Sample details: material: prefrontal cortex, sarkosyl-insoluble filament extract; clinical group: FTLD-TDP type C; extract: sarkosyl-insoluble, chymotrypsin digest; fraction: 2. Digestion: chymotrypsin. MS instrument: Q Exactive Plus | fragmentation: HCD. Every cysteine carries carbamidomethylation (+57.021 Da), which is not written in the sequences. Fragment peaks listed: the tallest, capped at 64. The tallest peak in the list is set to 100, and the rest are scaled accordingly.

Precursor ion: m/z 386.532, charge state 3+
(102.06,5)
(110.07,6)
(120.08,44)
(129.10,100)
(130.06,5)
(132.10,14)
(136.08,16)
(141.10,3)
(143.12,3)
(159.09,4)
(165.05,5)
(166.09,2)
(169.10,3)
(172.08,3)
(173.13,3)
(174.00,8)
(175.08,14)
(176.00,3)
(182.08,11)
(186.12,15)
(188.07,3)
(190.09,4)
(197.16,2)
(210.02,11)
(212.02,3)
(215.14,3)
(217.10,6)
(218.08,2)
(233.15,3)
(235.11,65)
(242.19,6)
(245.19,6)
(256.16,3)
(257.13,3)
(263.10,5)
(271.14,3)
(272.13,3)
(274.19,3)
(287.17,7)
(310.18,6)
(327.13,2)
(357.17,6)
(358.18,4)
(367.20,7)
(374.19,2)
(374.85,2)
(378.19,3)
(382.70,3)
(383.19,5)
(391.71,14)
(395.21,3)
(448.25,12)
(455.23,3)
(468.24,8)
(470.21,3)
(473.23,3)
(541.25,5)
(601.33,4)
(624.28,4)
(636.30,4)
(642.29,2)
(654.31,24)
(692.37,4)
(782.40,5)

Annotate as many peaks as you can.
* 182.08 = y(1)
* 310.18 = y(2)
* 367.20 = y(3)
* 468.24 = y(4)
* 654.31 = y(6)
* 782.40 = y(7)
* 391.71 = y(7)^2
* 448.25 = y(8)^2
* 263.10 = b(2)
* 636.30 = y(6)-H2O
* 382.70 = y(7)-H2O^2
* 383.19 = y(7)-NH3^2
* 235.11 = a(2)
* 186.12 = internal KG
* 242.19 = internal LK
* 287.17 = internal TGK
* 102.06 = imm E
* 120.08 = imm F
* 136.08 = imm Y

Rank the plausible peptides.
DFLKGETGKY
Posterior probability: 0.99
Lower-ranked matches: n/a